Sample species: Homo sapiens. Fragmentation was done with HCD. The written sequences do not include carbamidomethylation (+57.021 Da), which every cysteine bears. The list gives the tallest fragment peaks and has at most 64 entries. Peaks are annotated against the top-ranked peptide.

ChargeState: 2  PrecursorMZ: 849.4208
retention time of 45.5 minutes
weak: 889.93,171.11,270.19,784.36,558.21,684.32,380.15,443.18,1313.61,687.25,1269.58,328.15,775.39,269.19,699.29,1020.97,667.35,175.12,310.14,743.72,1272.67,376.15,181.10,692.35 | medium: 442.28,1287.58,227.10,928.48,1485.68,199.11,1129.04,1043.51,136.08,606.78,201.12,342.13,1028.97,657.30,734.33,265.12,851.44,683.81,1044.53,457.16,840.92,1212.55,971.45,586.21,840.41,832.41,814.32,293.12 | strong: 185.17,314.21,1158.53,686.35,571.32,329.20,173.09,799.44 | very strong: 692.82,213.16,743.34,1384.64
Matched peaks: y(2)+ +PG (173.09), y(3)+ +R (329.20), y(4)+ +L (442.28), y(5)+ +E (571.32), y(6)+ +D (686.35), y(7)+ +L (799.44), y(8)+ +E (928.48), y(9)+ +D (1043.51), y(10)+ +D (1158.53), y(11)+ +E (1287.58), y(12)+ +P (1384.64), y(12)++ (692.82), y(13)+ +T (1485.68), y(13)++ (743.34), b(2)+ +LV (213.16), b(3)+ +T (314.21), y(11)-H2O+ (1269.58), y(12)-H2O++ (683.81), y(13)-H2O++ (734.33), y(14)-NH3++ (784.36), a(2)+ (185.17), p-H2O++ (840.41), internal-TP-CO (171.11), internal-TP-H2O (181.10), internal-TP (199.11), internal-VT (201.12), internal-PE (227.10), internal-TPE-H2O (310.14), internal-TPE (328.15), internal-PED (342.13), internal-TPED (443.18), internal-PEDD (457.16), internal-PEDDEL (699.29), p-H2O++ 13C (840.92)
Best hit: LVTPEDDELDELRPG
Confidence: 99%
Could also be: -
Molecular formula: C72H116N18O29 | Error: +6.8 ppm | Explained intensity: 80% | Bond coverage: 12 of 14 | Protein: Protein VAC14 homolog (VAC14, Q08AM6) | Protein's organism: Homo sapiens | Observed mass: 1696.827 Da